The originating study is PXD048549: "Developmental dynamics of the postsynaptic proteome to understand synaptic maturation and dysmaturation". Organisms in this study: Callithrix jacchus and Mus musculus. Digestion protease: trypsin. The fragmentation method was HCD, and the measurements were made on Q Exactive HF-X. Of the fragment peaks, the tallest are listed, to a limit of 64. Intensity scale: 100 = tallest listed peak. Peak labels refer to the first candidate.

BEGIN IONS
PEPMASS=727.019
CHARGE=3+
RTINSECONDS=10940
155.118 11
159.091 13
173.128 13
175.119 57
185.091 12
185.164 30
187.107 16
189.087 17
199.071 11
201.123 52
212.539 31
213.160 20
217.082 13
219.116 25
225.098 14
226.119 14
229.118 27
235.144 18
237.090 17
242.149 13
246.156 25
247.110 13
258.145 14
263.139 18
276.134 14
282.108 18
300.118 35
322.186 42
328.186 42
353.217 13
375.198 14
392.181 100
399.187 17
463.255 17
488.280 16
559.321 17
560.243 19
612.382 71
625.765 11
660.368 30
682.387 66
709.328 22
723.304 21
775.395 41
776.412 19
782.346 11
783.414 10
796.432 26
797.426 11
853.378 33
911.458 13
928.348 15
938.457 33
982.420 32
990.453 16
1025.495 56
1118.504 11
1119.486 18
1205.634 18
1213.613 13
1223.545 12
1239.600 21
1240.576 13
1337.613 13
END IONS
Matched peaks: {"175.119": "y(1) +R", "246.156": "y(2) +A", "375.198": "y(3) +E", "488.280": "y(4) +L", "559.321": "y(5) +A", "660.368": "y(6) +T", "775.395": "y(7) +D", "1025.495": "y(9) +SY", "217.082": "b(2) +DT", "938.457": "b(9)", "1240.576": "b(12) +NTS", "199.071": "b(2)-H2O", "300.118": "b(3)-H2O", "399.187": "b(4)-H2O", "1223.545": "b(12)-NH3", "189.087": "a(2)"}
Candidate: DTTVISHSPNTSYDTALEAR isolated at M+1
Estimated probability: 90%
Also possible: none
Modified residues: none | Formula: C91H144N26O36 | Calculated mass: 2177.0237 Da | Bond coverage: 11 of 19 | Order not shown by the fragments: D1-T2, T3-P9, N10-T11